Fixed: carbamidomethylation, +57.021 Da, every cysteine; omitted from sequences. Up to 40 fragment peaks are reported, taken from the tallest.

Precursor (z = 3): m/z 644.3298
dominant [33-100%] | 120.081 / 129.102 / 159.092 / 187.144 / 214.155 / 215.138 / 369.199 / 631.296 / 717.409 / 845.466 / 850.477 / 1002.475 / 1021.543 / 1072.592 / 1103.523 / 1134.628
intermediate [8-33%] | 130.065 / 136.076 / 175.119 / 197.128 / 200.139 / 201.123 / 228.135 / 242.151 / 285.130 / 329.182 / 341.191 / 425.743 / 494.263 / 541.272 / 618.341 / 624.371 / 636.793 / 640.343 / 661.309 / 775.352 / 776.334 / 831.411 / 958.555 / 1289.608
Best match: QLSVTLWTGNSIFDHGR
Match probability: 0.99
Modifications: none
Chemical formula: C86H131N25O26
Calculated monoisotopic mass: 1929.9697 Da
Precursor mass error: -1.1 ppm
Share of listed intensity explained: 35%
Bond coverage: 9 of 16
Species: Dicentrarchus labrax
Measured neutral mass: 1929.968 Da
Peptide ends: one end was not made by the enzyme
Assignments:
ion	m/z
imm W	159.09
imm F	120.08
y5	631.30
y3	369.20
y10	1103.52
y9	1002.48
a2	214.16
b3	329.18
y1	175.12
y7	831.41
y11-NH3 2+	636.79
b2	242.15
y11	1289.61
b6-H2O	624.37

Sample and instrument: This one is from Dicentrarchus labrax. Sample details: material: blood serum. Proteins were cut into peptides with trypsin. These spectra were measured on Orbitrap Exploris 480.